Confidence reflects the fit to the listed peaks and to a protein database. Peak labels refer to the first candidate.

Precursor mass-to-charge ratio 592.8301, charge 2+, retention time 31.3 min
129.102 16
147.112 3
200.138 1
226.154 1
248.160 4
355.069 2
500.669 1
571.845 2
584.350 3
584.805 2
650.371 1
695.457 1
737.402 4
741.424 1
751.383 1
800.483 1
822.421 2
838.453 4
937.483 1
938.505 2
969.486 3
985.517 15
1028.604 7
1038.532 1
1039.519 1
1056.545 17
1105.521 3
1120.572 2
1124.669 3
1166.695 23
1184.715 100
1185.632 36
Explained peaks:
- y1, 147.112
- y2, 248.160
- y6, 650.371
- y7, 737.402
- y8, 838.453
- y9, 985.517
- y10, 1056.545
- b2, 200.138
- b9, 937.483
- b10, 1038.532
- y1-H2O, 129.102
- y10-NH3, 1039.519
Ranking:
1. KAFTSSTTLTK | almost certain, 99%
Formula: C52H89N13O18 | Error: +0.7 ppm | Explained intensity: 26% | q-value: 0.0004 | Species: Homo sapiens | Residues whose order the peaks leave open: S6-L9

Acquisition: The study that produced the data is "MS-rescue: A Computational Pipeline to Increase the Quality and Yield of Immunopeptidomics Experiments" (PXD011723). The sample originates from Homo sapiens. Keep in mind that nobody digested this sample with a protease before measuring it. Instrument | Orbitrap Fusion Lumos.